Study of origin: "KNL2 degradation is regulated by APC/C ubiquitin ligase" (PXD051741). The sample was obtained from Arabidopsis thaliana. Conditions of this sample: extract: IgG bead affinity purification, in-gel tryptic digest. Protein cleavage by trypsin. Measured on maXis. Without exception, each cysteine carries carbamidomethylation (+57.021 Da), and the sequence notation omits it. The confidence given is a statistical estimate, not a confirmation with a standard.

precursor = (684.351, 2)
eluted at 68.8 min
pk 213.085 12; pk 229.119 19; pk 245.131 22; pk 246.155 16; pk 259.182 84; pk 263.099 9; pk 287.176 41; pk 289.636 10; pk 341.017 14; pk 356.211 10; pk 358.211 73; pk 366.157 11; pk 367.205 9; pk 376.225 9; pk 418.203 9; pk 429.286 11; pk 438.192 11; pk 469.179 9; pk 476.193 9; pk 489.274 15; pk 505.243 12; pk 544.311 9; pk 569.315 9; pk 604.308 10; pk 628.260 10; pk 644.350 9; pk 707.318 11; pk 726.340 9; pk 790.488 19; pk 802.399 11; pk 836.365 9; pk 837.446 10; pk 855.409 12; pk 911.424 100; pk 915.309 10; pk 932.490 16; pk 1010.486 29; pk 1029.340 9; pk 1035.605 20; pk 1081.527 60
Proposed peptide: [Delta:H(2)C(2)]-FLAVGSYDNTVR - 35%; or something else - 65%
Neutral mass: 1366.687 Da
Fragment matches: 911.424 [y8], 259.182 [a2], 358.211 [b3], 1081.527 [y10], 287.176 [b2], 1010.486 [y9], 489.274 [y4], 604.308 [y5]